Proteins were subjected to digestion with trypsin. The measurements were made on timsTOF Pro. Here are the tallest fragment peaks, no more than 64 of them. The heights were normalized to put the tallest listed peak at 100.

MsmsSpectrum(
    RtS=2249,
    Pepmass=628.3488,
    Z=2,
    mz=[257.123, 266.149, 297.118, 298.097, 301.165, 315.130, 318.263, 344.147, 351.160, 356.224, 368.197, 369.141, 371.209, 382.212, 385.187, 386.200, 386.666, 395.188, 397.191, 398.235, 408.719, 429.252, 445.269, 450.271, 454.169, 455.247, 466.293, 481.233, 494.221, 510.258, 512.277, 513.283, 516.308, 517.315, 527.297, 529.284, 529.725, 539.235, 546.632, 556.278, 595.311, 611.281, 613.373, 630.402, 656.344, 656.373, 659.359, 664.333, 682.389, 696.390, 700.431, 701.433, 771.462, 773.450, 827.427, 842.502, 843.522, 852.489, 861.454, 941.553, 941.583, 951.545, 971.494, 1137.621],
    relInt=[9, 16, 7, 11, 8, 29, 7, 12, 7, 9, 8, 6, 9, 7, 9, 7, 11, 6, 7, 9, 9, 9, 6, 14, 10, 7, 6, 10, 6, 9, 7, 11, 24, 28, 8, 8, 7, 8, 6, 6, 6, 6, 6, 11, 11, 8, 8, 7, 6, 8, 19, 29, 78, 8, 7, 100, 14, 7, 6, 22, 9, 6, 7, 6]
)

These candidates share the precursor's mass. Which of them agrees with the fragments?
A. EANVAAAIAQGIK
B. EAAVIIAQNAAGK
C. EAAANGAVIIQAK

The peptide is EANVAAAIAQGIK (A). In terms of matched b and y ions, the counts are 8 for A, 1 for B and 0 for C.

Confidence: almost certain
Fragment assignments: 257.123 -> internal AQG | 297.118 -> b(3)-H2O | 298.097 -> b(3)-NH3 | 315.130 -> b(3) | 445.269 -> y(4) | 516.308 -> y(5) | 539.235 -> b(6)-NH3 | 556.278 -> b(6) | 700.431 -> y(7) | 771.462 -> y(8) | 842.502 -> y(9) | 941.583 -> y(10)